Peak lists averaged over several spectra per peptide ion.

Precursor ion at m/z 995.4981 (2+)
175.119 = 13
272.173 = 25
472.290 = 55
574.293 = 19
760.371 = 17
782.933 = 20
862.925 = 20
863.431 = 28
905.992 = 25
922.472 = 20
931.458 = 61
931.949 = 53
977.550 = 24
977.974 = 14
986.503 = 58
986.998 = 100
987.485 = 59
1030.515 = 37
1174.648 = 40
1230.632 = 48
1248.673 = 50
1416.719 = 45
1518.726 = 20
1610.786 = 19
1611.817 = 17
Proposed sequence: KHNGHWTVELNSDSIPR
Match probability: 99%
Modified residues: none
Chemical formula: C86H132N28O27
Calculated mass: 1988.9817 Da
Bonds covered: 9 of 16
Taxon: Escherichia coli
Residues whose order the peaks leave open: G4-H5, T7-V8, E9-D13, S14-I15
Labelled peaks: 175.119 y1, 272.173 y2, 472.290 y4, 574.293 b5, 760.371 b6, 862.925 y15 2+, 863.431 y15 2+ isotope, 922.472 y16-H2O 2+, 931.458 y16 2+, 931.949 y16 2+ isotope, 986.503 precursor-H2O 2+, 986.998 precursor-NH3 2+, 987.485 precursor-NH3 2+ isotope, 1030.515 y9, 1230.632 y11, 1416.719 y12, 1518.726 b13, 1610.786 y14

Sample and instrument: The specimen is from Escherichia coli. The method of fragmentation was HCD.